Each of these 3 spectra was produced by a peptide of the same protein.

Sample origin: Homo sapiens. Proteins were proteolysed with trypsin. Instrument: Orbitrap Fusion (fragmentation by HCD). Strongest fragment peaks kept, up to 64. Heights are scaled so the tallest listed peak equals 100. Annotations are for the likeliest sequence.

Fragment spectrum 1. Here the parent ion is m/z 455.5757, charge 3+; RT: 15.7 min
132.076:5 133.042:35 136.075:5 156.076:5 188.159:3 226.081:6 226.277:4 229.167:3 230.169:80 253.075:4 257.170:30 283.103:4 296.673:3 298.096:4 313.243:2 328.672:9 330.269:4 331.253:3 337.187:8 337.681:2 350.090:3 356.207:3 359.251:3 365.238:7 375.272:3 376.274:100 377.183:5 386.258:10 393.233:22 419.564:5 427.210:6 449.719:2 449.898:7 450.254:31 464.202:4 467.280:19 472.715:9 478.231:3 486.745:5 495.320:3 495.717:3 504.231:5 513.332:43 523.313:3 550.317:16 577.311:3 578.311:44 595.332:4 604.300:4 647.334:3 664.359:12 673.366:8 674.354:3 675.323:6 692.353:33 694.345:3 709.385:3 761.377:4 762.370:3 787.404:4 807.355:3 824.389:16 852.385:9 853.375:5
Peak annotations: 376.274 y1; 513.332 y2; 257.170 y2^2; 673.366 y3; 337.187 y3^2; 787.404 y4; 486.745 y6^2; 393.233 b1; 450.254 b2; 578.311 b3; 692.353 b4; 852.385 b5; 359.251 y1-NH3; 495.320 y2-H2O; 328.672 y3-NH3^2; 449.719 y5-NH3^2; 478.231 y6-NH3^2; 675.323 b4-NH3; 365.238 a1; 550.317 a3; 664.359 a4; 824.389 a5; 449.898 p-NH3^3; 298.096 C[+57.0215]H internal; 133.042 C(cam) immonium; 136.075 Y immonium; 230.169 intact tag
Candidate: [+229.1629]-YGQNC[+57.0215]HK[+229.1629] (0.99)

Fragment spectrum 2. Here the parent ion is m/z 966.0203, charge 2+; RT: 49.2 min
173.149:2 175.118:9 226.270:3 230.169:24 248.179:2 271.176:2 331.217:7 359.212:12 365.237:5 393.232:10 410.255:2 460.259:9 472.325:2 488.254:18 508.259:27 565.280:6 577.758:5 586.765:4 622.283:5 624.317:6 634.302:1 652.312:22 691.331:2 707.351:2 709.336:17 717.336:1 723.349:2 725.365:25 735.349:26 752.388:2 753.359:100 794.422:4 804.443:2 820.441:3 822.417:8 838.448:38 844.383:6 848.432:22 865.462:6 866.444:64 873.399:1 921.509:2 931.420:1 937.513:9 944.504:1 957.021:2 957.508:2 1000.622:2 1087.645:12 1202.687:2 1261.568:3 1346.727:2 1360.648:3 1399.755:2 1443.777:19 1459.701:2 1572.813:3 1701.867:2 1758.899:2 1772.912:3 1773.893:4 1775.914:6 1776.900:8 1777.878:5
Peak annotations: 175.118 y1; 472.325 y4; 1000.622 y10; 1087.645 y11; 1202.687 y12; 1346.727 y14; 1443.777 y15; 1572.813 y16; 359.212 b1; 488.254 b2; 844.383 b6; 931.420 b7; 1261.568 b11; 1360.648 b12; 1459.701 b13; 271.176 y2-NH3; 624.317 b4-H2O; 331.217 a1; 460.259 a2; 957.021 p-H2O^2; 957.508 p-NH3^2; 230.169 intact tag
Candidate: [+229.1629]-EEPGSDSGTTAVVALIR (0.99)

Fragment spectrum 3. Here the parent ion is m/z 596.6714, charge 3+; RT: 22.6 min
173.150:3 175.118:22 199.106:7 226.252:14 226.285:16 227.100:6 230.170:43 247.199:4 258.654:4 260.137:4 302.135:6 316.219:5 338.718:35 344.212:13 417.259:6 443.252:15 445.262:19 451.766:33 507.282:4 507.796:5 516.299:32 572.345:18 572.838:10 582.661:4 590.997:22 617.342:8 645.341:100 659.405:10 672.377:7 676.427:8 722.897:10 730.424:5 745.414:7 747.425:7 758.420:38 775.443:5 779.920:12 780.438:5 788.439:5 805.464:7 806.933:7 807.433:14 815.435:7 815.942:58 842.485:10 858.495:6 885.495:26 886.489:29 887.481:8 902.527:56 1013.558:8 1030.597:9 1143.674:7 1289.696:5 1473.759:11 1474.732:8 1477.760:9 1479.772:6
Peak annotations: 175.118 y1; 676.427 y4; 338.718 y4^2; 805.464 y5; 902.527 y6; 451.766 y6^2; 1030.597 y7; 1143.674 y8; 572.345 y8^2; 672.377 y10^2; 722.897 y11^2; 344.212 b1; 445.262 b2; 516.299 b3; 645.341 b4; 758.420 b5; 886.489 b6; 807.433 b11^2; 659.405 y4-NH3; 788.439 y5-NH3; 885.495 y6-NH3; 443.252 y6-NH3^2; 1013.558 y7-NH3; 507.282 y7-NH3^2; 316.219 a1; 417.259 a2; 617.342 a4; 590.997 p-NH3^3; 302.135 TAE internal; 230.170 intact tag
Candidate: [+229.1629]-NTAELQPESGK[+229.1629]R (0.99)

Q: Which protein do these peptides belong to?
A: Protein phosphatase 1G (PPM1G, O15355).

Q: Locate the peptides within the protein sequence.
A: YGQNCHK (160-166), EEPGSDSGTTAVVALIR (321-337), NTAELQPESGKR (509-520).

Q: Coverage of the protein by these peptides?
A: The peptides include 36 of the 546 residues of the protein (7%).